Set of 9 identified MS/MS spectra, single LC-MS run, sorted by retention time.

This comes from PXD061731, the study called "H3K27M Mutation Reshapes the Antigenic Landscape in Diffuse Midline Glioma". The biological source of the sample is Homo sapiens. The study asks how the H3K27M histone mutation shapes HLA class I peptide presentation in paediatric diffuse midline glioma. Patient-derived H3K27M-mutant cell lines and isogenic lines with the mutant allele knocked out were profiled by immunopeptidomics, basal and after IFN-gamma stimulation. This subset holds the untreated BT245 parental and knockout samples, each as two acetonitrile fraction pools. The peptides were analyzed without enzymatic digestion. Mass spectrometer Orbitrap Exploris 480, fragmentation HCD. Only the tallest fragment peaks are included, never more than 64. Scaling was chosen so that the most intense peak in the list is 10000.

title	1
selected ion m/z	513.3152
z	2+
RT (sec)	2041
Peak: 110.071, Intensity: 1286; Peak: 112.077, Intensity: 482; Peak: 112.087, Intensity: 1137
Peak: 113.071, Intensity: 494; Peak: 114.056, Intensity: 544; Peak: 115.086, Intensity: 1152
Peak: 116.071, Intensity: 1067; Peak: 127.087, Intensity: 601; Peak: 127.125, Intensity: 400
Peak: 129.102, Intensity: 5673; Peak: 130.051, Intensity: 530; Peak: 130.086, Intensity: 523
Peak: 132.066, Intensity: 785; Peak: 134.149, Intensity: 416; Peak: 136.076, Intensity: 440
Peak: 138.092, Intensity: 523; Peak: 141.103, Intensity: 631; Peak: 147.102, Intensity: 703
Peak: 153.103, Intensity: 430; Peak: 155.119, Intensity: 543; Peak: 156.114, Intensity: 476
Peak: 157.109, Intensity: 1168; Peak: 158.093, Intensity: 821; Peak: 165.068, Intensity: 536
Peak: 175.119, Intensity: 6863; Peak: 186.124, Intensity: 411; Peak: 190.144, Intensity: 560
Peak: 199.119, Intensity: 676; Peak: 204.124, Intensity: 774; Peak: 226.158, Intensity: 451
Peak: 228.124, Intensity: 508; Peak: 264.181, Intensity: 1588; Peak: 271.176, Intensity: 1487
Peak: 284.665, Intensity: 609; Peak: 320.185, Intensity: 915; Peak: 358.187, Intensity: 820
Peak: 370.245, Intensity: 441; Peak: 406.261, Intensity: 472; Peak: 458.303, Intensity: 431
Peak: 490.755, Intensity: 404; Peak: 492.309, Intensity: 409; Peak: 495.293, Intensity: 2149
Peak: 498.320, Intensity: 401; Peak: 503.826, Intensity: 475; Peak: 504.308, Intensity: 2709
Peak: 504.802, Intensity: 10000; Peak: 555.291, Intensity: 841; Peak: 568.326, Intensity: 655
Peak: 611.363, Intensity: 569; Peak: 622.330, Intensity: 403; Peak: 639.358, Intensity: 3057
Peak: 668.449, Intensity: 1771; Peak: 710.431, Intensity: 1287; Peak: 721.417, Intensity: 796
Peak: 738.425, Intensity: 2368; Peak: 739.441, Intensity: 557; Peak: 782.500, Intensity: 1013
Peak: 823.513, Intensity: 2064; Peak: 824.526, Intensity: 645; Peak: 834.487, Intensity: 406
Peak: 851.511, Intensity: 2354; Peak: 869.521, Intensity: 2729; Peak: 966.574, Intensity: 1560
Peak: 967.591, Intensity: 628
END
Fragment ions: 175.119 is y1 | 458.303 is y4 | 668.449 is y6 | 782.500 is y7 | 869.521 is y8 | 358.187 is b3 | 228.124 is b4 2+ | 568.326 is b5 | 284.665 is b5 2+ | 639.358 is b6 | 320.185 is b6 2+ | 738.425 is b7 | 851.511 is b8 | 157.109 is y1-H2O | 158.093 is y1-NH3 | 271.176 is y2-NH3 | 370.245 is y3-NH3 | 622.330 is b6-NH3 | 721.417 is b7-NH3 | 834.487 is b8-NH3 | 611.363 is a6 | 710.431 is a7 | 504.308 is parent-H2O 2+ | 504.802 is parent-NH3 2+ | 112.087 is immonium R-NH3
Peptide: RSNPLAVLR
How sure: 99%
Formula: C44H80N16O12
Theoretical neutral mass: 1024.6142 Da
Intensity explained: 58%
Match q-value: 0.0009

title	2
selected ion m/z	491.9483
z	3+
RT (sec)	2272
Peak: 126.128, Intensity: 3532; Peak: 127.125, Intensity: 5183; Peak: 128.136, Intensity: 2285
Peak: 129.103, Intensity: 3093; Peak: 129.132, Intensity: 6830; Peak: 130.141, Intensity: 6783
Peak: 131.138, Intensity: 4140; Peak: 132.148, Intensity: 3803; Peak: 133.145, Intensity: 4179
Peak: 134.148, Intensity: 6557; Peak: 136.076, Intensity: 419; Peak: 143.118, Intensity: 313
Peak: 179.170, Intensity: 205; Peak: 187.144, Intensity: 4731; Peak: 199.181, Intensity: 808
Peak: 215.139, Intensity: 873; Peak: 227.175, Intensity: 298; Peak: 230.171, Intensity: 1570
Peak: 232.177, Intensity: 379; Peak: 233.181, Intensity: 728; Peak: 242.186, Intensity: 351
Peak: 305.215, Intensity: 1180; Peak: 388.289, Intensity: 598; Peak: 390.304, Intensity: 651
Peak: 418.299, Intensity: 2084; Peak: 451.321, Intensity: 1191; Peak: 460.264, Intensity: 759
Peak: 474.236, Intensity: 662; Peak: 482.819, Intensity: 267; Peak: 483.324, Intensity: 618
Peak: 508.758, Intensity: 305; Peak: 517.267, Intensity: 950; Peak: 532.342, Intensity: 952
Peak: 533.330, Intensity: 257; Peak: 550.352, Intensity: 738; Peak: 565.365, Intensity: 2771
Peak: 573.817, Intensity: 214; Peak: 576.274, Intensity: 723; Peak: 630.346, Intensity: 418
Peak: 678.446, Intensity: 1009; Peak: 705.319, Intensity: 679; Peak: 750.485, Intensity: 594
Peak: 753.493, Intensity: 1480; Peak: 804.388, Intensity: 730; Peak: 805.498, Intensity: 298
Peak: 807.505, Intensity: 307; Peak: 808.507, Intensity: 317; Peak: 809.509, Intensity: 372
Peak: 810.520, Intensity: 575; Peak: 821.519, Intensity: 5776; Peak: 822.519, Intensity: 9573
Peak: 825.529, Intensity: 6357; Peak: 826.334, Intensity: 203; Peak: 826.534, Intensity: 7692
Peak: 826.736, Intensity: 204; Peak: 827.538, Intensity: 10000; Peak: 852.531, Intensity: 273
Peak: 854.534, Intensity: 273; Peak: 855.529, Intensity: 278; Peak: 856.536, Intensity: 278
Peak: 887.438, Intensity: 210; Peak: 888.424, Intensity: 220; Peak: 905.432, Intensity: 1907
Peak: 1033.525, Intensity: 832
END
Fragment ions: 576.274 is y5 | 705.319 is y6 | 804.388 is y7 | 905.432 is y8 | 1033.525 is y9 | 517.267 is y9 2+ | 573.817 is y10 2+ | 630.346 is y11 2+ | 215.139 is b2 | 887.438 is y8-H2O | 508.758 is y9-NH3 2+ | 187.144 is a2
Peptide: TLLIKTVETRDGQ
How sure: 90%
Formula: C63H112N18O22
Theoretical neutral mass: 1472.8199 Da
Intensity explained: 10%
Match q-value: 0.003

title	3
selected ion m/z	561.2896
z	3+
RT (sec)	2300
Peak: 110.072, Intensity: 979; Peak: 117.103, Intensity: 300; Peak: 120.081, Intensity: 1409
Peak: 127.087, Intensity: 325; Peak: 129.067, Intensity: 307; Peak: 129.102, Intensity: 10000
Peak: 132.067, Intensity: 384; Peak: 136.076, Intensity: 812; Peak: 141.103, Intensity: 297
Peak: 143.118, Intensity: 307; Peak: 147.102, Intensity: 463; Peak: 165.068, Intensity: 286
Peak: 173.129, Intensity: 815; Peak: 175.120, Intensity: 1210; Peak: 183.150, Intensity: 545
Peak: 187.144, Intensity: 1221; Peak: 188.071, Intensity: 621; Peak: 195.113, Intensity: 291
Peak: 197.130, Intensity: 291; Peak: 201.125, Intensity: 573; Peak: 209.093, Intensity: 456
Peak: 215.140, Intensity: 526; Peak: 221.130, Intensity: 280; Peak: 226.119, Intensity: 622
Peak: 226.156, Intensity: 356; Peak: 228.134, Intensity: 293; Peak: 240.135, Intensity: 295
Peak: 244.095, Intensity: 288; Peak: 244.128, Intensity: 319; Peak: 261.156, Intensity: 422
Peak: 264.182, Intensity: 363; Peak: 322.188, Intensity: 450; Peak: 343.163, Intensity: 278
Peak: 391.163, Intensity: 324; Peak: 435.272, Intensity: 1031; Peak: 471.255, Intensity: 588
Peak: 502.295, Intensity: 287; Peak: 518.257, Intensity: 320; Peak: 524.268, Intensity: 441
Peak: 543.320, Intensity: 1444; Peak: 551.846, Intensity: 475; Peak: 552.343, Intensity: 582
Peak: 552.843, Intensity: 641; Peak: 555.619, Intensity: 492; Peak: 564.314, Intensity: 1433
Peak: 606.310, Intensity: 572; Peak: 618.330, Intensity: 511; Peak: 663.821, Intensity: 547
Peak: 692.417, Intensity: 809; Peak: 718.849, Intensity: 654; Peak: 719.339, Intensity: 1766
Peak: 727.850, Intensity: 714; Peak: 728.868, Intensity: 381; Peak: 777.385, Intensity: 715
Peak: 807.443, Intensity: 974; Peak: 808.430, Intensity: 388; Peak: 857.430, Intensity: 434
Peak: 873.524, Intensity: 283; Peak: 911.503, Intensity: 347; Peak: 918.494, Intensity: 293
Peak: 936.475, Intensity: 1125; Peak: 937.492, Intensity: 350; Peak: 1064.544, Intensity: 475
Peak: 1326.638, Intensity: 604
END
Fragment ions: 175.120 is y1 | 322.188 is y2 | 435.272 is y3 | 564.314 is y4 | 692.417 is y5 | 807.443 is y6 | 936.475 is y7 | 1064.544 is y8 | 606.310 is y9 2+ | 1326.638 is y10 | 663.821 is y10 2+ | 727.850 is y11 2+ | 777.385 is y12 2+ | 471.255 is b4 | 618.330 is b5 | 524.268 is y8-NH3 2+ | 718.849 is y11-H2O 2+ | 719.339 is y11-NH3 2+ | 857.430 is b7-H2O | 555.619 is parent-NH3 3+ | 343.163 is int(VQD) | 391.163 is int(QDF) | 120.081 is immonium F
Peptide: KVQDFQEDKELFR
How sure: 99%
Formula: C75H116N20O24
Theoretical neutral mass: 1680.8471 Da
Intensity explained: 38%
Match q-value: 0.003

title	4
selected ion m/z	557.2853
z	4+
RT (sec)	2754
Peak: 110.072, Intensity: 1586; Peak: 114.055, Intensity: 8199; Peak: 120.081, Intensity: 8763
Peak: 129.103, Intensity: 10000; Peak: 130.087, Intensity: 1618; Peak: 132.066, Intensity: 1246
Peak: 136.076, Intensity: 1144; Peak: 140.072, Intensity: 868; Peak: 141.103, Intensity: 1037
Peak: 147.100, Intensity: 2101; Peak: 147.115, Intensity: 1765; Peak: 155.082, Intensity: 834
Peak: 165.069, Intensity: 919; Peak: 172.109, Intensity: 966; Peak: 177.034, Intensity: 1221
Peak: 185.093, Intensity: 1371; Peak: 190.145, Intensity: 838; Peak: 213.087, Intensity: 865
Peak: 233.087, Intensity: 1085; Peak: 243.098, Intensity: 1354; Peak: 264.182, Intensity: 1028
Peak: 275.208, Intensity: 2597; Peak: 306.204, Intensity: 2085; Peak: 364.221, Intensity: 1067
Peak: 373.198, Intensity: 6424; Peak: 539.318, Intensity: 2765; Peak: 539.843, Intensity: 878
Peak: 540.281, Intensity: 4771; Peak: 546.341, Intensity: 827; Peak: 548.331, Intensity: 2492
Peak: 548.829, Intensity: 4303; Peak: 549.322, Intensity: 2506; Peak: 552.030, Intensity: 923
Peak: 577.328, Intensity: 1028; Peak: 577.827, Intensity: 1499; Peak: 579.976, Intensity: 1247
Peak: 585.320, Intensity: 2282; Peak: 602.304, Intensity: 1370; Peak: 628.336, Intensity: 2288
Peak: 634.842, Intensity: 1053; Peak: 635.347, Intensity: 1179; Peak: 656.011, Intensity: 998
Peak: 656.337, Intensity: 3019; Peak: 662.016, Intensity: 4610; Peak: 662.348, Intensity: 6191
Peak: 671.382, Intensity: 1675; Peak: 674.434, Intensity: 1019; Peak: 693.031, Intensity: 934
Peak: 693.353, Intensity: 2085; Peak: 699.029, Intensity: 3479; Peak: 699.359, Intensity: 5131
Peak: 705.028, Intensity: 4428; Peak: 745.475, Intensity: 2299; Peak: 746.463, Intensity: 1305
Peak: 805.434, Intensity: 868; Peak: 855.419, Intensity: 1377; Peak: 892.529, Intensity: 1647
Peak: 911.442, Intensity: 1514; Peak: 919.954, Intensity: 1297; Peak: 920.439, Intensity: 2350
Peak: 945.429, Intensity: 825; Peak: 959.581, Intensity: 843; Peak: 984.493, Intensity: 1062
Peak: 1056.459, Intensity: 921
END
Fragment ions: 147.115 is y1 | 275.208 is y2 | 546.341 is y4 | 674.434 is y5 | 745.475 is y6 | 892.529 is y7 | 577.328 is y9 2+ | 634.842 is y10 2+ | 585.320 is y14 3+ | 628.336 is y15 3+ | 662.016 is y16 3+ | 705.028 is y17 3+ | 114.055 is b1 | 243.098 is b2 | 129.103 is y1-H2O | 130.087 is y1-NH3 | 1056.459 is b9-NH3 | 120.081 is immonium F | 635.347 is y10 2+ isotope | 662.348 is y16 3+ isotope
Peptide: (+42.01)-AETEERSLDNFFAKRDKK
How sure: 99%
Formula: C96H152N28O33
Theoretical neutral mass: 2225.1077 Da
Intensity explained: 45%
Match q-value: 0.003

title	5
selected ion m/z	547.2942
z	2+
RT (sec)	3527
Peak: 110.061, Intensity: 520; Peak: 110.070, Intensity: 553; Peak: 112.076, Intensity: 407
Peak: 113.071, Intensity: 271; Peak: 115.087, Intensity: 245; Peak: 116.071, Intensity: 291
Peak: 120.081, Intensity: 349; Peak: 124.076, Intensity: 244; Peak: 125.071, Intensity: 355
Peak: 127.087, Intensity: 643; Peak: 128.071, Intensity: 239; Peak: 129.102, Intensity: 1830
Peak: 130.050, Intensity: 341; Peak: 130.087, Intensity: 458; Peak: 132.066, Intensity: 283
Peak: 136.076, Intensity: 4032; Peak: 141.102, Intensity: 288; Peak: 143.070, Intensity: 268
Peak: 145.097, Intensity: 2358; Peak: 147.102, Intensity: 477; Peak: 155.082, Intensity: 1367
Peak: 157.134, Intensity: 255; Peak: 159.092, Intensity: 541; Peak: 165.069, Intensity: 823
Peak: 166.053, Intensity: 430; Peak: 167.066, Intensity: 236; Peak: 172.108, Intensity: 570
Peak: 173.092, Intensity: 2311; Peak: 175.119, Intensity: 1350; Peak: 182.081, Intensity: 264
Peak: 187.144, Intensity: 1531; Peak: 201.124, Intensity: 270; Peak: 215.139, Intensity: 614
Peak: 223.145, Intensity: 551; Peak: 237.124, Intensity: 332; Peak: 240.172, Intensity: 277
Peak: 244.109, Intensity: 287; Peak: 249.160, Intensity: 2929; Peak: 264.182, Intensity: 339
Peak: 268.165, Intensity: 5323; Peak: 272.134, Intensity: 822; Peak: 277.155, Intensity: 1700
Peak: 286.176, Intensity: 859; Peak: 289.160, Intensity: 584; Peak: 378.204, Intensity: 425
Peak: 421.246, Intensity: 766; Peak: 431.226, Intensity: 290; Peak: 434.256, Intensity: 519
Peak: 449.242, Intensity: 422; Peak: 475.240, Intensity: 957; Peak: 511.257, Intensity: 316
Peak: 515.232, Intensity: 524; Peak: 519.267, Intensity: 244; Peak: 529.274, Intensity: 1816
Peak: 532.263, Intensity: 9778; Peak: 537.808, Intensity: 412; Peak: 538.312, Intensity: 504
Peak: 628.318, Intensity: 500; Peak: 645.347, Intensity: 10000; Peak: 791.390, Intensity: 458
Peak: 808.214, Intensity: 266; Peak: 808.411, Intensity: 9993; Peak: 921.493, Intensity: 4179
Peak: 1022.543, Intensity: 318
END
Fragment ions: 175.119 is y1 | 289.160 is y2 | 475.240 is y3 | 532.263 is y4 | 645.347 is y5 | 808.411 is y6 | 921.493 is y7 | 1022.543 is y8 | 173.092 is b2 | 286.176 is b3 | 449.242 is b4 | 272.134 is y2-NH3 | 515.232 is y4-NH3 | 628.318 is y5-NH3 | 791.390 is y6-NH3 | 155.082 is b2-H2O | 268.165 is b3-H2O | 431.226 is b4-H2O | 145.097 is a2 | 421.246 is a4 | 187.144 is int(TL-CO) | 215.139 is int(TL) | 244.109 is int(GW) | 249.160 is int(LY-CO) | 277.155 is int(LY) | 378.204 is int(TLY) | 136.076 is immonium Y | 159.092 is immonium W
Peptide: ATLYLGWNR
How sure: 99%
Formula: C51H76N14O13
Theoretical neutral mass: 1092.5716 Da
Intensity explained: 80%
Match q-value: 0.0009

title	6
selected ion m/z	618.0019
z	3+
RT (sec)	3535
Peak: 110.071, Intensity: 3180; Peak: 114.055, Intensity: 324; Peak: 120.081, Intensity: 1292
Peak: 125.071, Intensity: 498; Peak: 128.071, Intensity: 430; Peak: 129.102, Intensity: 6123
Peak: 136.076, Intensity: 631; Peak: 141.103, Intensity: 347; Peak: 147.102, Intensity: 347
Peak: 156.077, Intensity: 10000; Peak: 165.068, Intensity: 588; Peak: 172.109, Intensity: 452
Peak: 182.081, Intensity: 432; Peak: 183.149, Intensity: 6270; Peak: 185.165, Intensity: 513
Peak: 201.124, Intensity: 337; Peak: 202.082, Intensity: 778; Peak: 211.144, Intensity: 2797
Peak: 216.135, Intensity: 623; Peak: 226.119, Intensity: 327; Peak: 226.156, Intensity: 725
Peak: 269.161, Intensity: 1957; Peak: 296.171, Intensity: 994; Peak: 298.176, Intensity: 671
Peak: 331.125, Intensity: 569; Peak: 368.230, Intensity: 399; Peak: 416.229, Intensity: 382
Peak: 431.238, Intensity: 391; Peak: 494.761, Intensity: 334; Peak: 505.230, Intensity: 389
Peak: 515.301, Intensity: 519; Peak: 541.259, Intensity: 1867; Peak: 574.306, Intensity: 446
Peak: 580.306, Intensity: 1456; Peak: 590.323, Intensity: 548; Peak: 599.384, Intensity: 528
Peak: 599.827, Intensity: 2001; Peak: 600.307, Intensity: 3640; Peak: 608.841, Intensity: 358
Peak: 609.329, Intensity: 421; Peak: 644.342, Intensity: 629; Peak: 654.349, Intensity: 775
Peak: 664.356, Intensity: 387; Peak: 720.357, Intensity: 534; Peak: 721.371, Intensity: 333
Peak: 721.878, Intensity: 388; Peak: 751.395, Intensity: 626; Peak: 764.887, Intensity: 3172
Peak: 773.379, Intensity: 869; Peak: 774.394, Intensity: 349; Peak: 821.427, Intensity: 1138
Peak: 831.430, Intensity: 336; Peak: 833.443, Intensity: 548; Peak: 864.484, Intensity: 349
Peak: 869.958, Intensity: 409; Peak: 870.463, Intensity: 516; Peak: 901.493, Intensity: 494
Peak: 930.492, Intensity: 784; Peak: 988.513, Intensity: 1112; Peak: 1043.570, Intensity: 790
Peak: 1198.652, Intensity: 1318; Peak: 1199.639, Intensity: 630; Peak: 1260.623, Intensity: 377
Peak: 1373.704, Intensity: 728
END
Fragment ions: 156.077 is y1 | 269.161 is y2 | 368.230 is y3 | 515.301 is y4 | 644.342 is y5 | 773.379 is y6 | 901.493 is y7 | 988.513 is y8 | 494.761 is y8 2+ | 1198.652 is y10 | 599.827 is y10 2+ | 664.356 is y11 2+ | 721.371 is y12 2+ | 764.887 is y13 2+ | 821.427 is y14 2+ | 869.958 is y15 2+ | 580.306 is y15 3+ | 211.144 is b2 | 654.349 is b6 | 751.395 is b7 | 864.484 is b8 | 183.149 is a2 | 201.124 is int(IS) | 202.082 is int(SN) | 216.135 is int(SK) | 298.176 is int(PIS) | 331.125 is int(SNE) | 505.230 is int(EEFV) | 541.259 is int(PISNE) | 110.071 is immonium H | 120.081 is immonium F | 721.878 is y12 2+ isotope | 870.463 is y15 2+ isotope
Peptide: LPISNEPISKEEFVIH
How sure: 99%
Formula: C85H134N20O26
Theoretical neutral mass: 1850.9778 Da
Intensity explained: 66%
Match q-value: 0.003

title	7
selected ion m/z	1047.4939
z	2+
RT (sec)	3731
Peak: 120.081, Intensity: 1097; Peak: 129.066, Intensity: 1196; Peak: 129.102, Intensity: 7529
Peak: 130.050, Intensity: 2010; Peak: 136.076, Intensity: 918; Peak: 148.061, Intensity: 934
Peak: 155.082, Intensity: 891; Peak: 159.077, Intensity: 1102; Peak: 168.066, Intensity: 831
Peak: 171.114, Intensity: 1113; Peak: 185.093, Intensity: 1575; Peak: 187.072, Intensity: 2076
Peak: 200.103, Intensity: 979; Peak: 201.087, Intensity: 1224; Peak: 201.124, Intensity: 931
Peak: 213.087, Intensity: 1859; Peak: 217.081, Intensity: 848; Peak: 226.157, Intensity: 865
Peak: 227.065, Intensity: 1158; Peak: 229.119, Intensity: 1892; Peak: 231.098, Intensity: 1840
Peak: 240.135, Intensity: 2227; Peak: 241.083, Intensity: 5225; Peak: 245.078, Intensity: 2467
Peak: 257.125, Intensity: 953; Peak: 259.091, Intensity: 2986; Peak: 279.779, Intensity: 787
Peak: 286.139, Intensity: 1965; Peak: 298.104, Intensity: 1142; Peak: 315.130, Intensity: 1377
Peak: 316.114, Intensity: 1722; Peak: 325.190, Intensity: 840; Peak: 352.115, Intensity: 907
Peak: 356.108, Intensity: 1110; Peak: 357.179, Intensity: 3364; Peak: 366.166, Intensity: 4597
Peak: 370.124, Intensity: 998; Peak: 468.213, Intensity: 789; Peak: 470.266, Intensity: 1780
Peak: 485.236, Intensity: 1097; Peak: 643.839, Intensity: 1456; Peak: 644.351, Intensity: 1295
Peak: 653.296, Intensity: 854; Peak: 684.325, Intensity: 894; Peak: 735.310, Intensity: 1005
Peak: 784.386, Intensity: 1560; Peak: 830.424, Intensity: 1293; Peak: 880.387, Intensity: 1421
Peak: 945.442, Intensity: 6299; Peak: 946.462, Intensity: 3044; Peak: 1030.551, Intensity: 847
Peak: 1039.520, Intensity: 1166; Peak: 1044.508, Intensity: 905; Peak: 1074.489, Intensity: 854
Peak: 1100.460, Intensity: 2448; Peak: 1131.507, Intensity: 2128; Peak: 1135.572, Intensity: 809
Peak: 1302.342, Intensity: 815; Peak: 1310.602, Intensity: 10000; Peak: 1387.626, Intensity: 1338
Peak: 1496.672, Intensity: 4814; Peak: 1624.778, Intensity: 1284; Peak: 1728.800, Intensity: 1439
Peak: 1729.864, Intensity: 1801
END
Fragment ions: 366.166 is y3 | 880.387 is y7 | 1100.460 is y9 | 1310.602 is y11 | 1496.672 is y13 | 229.119 is b2 | 470.266 is b5 | 784.386 is b8 | 1728.800 is b16 | 201.124 is a2 | 257.125 is int(GAQ) | 286.139 is int(DIG) | 315.130 is int(QGE) | 357.179 is int(DIGA) | 136.076 is immonium Y
Peptide: LDIGAQGEPLGYRQDDPSY
How sure: 90%
Formula: C91H136N24O33
Theoretical neutral mass: 2092.9702 Da
Intensity explained: 33%
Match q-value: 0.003

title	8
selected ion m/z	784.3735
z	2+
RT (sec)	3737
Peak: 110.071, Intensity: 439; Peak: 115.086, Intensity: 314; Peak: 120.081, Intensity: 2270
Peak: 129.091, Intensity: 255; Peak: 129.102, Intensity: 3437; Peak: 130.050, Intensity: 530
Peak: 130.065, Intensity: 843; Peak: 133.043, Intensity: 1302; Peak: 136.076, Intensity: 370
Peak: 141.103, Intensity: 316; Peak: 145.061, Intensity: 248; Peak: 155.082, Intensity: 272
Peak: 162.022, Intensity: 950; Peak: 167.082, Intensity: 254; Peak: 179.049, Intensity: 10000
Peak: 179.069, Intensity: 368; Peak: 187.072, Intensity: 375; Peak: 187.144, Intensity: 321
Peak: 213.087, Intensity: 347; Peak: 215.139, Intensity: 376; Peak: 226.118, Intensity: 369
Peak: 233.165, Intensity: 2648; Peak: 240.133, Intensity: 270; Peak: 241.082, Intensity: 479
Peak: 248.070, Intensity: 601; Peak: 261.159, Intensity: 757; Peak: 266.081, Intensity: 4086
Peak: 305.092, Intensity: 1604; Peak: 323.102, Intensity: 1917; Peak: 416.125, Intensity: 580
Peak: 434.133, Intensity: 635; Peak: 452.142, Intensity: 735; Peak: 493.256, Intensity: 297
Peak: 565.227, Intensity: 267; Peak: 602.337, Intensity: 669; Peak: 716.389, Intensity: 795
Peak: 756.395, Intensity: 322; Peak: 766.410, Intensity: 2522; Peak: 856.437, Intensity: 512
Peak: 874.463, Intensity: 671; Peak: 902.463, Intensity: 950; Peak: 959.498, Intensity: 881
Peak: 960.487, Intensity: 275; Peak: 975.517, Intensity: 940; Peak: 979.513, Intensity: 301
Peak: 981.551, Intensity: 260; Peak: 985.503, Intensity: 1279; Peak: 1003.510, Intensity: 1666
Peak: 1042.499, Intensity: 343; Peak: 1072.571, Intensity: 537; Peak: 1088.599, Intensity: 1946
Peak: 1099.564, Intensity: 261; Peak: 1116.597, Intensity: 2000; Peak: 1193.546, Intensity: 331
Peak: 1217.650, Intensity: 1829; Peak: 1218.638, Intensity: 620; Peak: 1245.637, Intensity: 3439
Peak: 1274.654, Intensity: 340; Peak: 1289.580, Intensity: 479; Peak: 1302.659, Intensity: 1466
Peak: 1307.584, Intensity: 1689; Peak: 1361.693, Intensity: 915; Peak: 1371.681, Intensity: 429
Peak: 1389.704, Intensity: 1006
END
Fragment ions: 179.049 is y1 | 266.081 is y2 | 323.102 is y3 | 452.142 is y4 | 565.227 is y5 | 1193.546 is y10 | 1307.584 is y11 | 261.159 is b2 | 602.337 is b5 | 716.389 is b6 | 902.463 is b7 | 1003.510 is b8 | 1116.597 is b9 | 1245.637 is b10 | 1302.659 is b11 | 1389.704 is b12 | 248.070 is y2-H2O | 305.092 is y3-H2O | 434.133 is y4-H2O | 1289.580 is y11-H2O | 985.503 is b8-H2O | 493.256 is b8-H2O 2+ | 1099.564 is b9-NH3 | 1371.681 is b12-H2O | 233.165 is a2 | 874.463 is a7 | 975.517 is a8 | 1088.599 is a9 | 1217.650 is a10 | 1361.693 is a12 | 145.061 is int(GS) | 187.072 is int(EG) | 187.144 is int(TL-CO) | 215.139 is int(TL) | 120.081 is immonium F | 133.043 is immonium C(cam)
Peptide: FINARNWTLEGSC(+57.02)
How sure: 99%
Formula: C68H102N20O21S
Theoretical neutral mass: 1566.7249 Da
Intensity explained: 75%
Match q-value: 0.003

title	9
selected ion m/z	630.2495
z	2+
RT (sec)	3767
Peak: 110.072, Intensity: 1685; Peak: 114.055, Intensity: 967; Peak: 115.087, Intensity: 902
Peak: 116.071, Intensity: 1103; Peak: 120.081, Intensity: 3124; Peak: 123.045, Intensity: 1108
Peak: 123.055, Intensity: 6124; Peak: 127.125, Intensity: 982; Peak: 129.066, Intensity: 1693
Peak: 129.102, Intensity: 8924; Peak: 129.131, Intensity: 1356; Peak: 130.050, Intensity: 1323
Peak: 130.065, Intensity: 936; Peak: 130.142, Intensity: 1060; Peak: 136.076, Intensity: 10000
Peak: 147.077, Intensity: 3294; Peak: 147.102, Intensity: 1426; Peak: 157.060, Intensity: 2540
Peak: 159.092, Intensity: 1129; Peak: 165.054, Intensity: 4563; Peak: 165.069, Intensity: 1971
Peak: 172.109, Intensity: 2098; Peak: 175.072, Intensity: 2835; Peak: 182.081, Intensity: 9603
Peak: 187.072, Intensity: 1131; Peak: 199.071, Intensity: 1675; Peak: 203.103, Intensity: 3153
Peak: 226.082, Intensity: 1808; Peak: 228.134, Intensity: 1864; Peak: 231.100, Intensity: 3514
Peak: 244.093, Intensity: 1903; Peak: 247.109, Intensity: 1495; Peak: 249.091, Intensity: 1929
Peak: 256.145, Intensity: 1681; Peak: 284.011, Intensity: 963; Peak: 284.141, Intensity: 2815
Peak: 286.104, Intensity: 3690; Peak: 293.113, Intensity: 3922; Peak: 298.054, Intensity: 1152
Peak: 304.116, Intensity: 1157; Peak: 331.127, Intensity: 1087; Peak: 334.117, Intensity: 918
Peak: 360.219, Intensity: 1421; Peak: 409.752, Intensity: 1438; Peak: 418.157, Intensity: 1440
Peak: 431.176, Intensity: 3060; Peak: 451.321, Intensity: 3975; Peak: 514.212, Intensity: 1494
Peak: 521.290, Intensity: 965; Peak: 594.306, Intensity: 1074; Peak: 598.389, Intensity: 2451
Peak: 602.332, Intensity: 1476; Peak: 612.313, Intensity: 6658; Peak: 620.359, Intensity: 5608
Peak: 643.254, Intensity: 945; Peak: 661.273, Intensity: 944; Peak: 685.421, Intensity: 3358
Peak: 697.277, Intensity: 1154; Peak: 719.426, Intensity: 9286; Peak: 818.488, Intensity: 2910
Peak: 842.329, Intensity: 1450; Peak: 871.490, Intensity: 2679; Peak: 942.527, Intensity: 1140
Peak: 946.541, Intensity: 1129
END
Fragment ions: 182.081 is y1 | 175.072 is b2 | 304.116 is b3 | 418.157 is b4 | 293.113 is y2-H2O | 157.060 is b2-H2O | 286.104 is b3-H2O | 147.077 is a2 | 331.127 is int(SEN) | 431.176 is int(PWM(+15.99)) | 136.076 is immonium Y | 159.092 is immonium W
Peptide: SSENPWM(+15.99)TEY
How sure: 85%
Formula: C54H74N12O21S
Theoretical neutral mass: 1258.4812 Da
Intensity explained: 27%
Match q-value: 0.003